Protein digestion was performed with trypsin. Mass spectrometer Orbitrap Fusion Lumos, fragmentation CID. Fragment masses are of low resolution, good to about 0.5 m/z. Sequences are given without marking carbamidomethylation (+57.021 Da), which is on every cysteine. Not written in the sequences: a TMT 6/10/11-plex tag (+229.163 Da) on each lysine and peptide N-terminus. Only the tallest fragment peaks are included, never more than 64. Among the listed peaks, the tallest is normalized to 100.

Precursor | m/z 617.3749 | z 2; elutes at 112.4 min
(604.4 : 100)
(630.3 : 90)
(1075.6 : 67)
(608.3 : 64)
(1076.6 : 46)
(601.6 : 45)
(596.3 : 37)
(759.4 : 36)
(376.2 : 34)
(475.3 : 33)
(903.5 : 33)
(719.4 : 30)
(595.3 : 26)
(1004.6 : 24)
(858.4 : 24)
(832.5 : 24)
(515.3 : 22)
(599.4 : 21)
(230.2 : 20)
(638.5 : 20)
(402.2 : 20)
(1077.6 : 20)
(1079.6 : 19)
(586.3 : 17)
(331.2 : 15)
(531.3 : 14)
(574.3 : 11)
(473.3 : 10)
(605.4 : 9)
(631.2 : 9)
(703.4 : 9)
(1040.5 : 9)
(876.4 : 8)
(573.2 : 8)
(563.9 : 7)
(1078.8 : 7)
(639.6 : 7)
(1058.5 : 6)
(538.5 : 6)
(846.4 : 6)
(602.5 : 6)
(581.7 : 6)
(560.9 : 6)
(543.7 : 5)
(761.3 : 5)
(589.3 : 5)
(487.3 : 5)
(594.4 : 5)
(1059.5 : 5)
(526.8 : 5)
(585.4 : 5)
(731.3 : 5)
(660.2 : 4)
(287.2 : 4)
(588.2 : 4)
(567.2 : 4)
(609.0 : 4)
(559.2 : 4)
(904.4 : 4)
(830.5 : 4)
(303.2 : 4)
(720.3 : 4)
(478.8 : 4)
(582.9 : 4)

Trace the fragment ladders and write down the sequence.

Precursor m/z = 617.3749, charge = 2+, neutral mass = 1232.735 Da.

y series | from C-terminus | start H2O + H+ (19.018):
y1 376.2: +357.2 = K(+229.16)
y2 475.3: +99.1 = V
y3 604.4: +129.1 = E
y4 719.4: +115.0 = D
y5 832.5: +113.1 = L/I
y6 903.5: +71.0 = A
From the end of the y ladder to the whole peptide (MH+): 330.2 = T with the terminal +229.16

b series read N-terminus first; origin at a proton (1.007):
b1 331.2: +330.2 = T with the terminal +229.16
b2 402.2: +71.0 = A
b3 515.3: +113.1 = L/I
b4 630.3: +115.0 = D
b5 759.4: +129.1 = E
b6 858.4: +99.0 = V
Interval from the last b ion to the full peptide (MH+ less H2O): 357.3 = K(+229.16)

The peptide matched here is TALDEVK; its mass is calculated as 1232.738 Da. The ladders do not distinguish L from I.

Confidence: 0.99
Ion assignments: a1+ (303.2), b1+ (331.2), y1+ (376.2), b2+ (402.2), y2+ (475.3), a3+ (487.3), b3+ (515.3), y3-H2O+ (586.3), y3+ (604.4), y3+ iso1 (605.4), precursor-H2O++ (608.3), b4+ (630.3), b4+ iso1 (631.2), y4+ (719.4), y4+ iso1 (720.3), b5+ (759.4), a6+ (830.5), y5+ (832.5), b6+ (858.4), y6+ (903.5), y6+ iso1 (904.4)